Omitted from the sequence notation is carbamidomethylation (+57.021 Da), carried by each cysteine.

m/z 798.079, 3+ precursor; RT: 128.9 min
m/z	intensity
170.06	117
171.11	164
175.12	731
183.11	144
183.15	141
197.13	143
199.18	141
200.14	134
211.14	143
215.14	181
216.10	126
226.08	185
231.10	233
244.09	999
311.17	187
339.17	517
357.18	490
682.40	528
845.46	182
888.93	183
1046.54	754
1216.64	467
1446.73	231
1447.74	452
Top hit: ENLLFTEVTEGLNSYGVTLHR
Est. probability: 0.90
Calculated monoisotopic mass: 2391.2070 Da; Share of listed intensity explained: 78%; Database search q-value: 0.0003; From protein: Probable N-acetyl-gamma-glutamyl-phosphate reductase, chloroplastic (LOC100788347, I1KL32); Position in protein: 235-255; Observed mass: 2391.215 Da
Peak identities: 175.12 y1, 682.40 y6, 845.46 y7, 1046.54 y9, 1216.64 y11, 1446.73 y13, 244.09 b2, 357.18 b3, 226.08 b2-H2O, 339.17 b3-H2O, 216.10 a2, 171.11 int GL, 197.13 int TL-H2O, 215.14 int TL, 231.10 int TE

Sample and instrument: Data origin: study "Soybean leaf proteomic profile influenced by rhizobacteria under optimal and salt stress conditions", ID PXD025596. Species: Glycine max. Soybean seeds were inoculated with the rhizobacteria Rhizobium sp. SL42, Hydrogenophaga sp. SL48, or both, with or without Bradyrhizobium japonicum, and grown under optimal or 150 mM NaCl conditions. Leaf proteomes were compared between inoculated and control plants to study growth promotion and salt stress responses. Proteins were cut into peptides with trypsin. Instrument used: Q Exactive HF.